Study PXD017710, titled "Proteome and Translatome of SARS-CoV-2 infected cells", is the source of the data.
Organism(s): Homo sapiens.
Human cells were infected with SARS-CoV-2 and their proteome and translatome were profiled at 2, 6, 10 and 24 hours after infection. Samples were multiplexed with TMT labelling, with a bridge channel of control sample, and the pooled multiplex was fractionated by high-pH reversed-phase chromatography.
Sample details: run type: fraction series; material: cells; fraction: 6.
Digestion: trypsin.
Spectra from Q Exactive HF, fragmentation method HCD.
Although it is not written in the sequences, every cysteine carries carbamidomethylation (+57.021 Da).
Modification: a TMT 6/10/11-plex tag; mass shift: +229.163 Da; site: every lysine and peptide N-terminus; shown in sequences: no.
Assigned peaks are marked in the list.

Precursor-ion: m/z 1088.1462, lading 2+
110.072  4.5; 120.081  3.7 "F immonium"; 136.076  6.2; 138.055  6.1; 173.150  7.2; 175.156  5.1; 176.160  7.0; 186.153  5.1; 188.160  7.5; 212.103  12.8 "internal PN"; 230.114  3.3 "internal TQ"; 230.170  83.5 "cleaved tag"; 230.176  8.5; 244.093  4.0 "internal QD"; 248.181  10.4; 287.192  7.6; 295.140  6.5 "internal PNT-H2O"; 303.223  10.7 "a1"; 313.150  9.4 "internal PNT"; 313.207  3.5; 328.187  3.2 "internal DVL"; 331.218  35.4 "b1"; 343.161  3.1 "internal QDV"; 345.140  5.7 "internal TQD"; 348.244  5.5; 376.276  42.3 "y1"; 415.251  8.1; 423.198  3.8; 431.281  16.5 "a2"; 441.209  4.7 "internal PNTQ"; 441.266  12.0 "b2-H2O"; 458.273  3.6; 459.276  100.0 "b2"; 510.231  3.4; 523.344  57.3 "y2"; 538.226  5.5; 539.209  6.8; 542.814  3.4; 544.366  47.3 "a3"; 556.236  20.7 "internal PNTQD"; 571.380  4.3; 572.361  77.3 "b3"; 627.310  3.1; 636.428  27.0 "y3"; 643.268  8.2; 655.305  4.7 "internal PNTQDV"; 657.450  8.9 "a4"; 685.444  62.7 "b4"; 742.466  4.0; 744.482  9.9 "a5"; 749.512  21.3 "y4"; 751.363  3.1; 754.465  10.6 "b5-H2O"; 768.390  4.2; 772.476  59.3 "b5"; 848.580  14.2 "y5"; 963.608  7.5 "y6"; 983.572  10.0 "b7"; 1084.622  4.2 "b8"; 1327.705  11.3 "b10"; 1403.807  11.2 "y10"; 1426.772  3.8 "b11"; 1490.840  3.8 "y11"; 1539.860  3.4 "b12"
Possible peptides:
* TQILSPNTQDVLIFK, 99%
Mods: only the fixed ones
Chemical formula: C94[13C]8H169N21[15N]2O28
Calculated mass: 2174.2717 Da
Explained intensity: 85%
Bond coverage: 13 of 14
Protein match: N-acetylgalactosamine kinase (GALK2, Q01415)